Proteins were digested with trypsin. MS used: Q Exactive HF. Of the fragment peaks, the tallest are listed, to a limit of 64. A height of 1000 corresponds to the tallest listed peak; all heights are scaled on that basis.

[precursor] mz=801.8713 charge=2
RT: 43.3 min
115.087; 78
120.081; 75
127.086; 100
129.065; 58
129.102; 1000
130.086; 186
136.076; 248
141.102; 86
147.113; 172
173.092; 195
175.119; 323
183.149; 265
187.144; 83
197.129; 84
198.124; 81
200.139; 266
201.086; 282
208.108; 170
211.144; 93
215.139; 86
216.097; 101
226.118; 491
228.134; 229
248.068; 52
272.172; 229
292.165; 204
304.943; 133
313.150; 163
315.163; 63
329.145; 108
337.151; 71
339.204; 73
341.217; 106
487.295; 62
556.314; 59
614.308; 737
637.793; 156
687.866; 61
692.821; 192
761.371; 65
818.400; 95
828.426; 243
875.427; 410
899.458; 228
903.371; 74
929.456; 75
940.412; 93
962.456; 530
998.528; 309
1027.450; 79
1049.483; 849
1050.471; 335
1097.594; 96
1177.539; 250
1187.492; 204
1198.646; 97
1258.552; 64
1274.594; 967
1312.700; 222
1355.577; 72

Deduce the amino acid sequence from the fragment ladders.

The neutral mass calculated from the precursor m/z 801.8713 and charge 2+ is 1601.728 Da.

y series, read from the C-terminus, beginning at water plus a proton (19.018):
y1 175.119: +156.101 = R
y2 272.172: +97.053 = P
y(n) 614.308: +342.136 = a gap (residues unknown)
y(n) 761.371: +147.063 = F
y(n) 818.400: +57.029 = G
y(n) 875.427: +57.027 = G
y(n) 962.456: +87.029 = S
y(n) 1049.483: +87.027 = S
y(n) 1177.539: +128.056 = Q
y(n) 1274.594: +97.055 = P
What is left from the last y ion to MH+: 328.14 = a gap (residues unknown)

b series from the N-terminal end, starting value H+ (1.007):
b2 201.086: +200.079 = a mass that would fit A + E
b3 329.145: +128.059 = Q

Reading, N- to C-terminus: <gap 200.079>QPQSSGGF<gap 342.136>PR (unresolved stretches are given as masses).

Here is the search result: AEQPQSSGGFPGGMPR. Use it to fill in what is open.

- AE: calculated 200.080, observed 200.079
- PGGM: calculated 342.136, observed 342.136
Peptide mass: 1601.726 Da (calculated).

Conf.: 0.99
Peaks accounted for:
m/z 175.119: y1
m/z 272.172: y2
m/z 614.308: y6
m/z 761.371: y7
m/z 818.400: y8
m/z 875.427: y9
m/z 962.456: y10
m/z 1049.483: y11
m/z 1177.539: y12
m/z 1274.594: y13
m/z 637.793: y13^2+
m/z 201.086: b2
m/z 329.145: b3
m/z 692.821: y14-18^2+
m/z 173.092: a2
m/z 198.124: QP-28 internal
m/z 216.097: QS internal
m/z 226.118: QP internal
m/z 313.150: PQS internal
m/z 120.081: F immonium
Likely co-fragmented peptide: YKSQVVAGTNYFVK (2+), giving y1 147.113, b2 292.165, y4 556.314, y7 828.426, y8 899.458, y9 998.528, y10 1097.594